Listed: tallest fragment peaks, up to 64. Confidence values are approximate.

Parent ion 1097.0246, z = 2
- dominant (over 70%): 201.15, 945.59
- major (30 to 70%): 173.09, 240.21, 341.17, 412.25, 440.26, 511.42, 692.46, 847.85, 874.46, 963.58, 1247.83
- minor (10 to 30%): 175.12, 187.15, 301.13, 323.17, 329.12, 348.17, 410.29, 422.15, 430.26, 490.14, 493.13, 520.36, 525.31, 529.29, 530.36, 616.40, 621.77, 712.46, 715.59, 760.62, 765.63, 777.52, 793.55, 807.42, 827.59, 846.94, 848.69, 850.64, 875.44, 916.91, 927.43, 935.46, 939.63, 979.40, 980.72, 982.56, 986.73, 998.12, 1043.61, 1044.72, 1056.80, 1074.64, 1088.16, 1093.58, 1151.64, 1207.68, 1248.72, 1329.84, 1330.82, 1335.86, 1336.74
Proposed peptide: TVVSAAVDDGDAEGVDATHHVK
P(correct): 0.90
Mods: none | Molecular formula: C91H145N27O36 | Monoisotopic mass: 2192.0346 Da | Precursor mass error: +0.0 ppm | Protein: UspA (MSMEI_4260, I7GBZ6) | Residues: 189-210 | Neutral mass: 2192.035 Da
Matched peaks:
ion	m/z
y_4	520.36
y_6	692.46
y_7	807.42
y_9	963.58
y_13	1335.86
b_2	201.15
b_6	529.29
y_10-H2O	1074.64
b_5-H2O	440.26
b_6-H2O	511.42
a_2	173.09
a_5	430.26
parent-H2O^2	1088.16

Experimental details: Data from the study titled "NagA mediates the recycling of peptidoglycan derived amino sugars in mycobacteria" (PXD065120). The sample was sourced from Mycolicibacterium smegmatis. Recorded for this sample: material: whole cells; medium: Middlebrook 7H9; time: mid-exponential phase (OD600 0.8); genotype: wild type. Digestion: trypsin. Instrument: Orbitrap Fusion. Fragment tolerance: 0.5 m/z.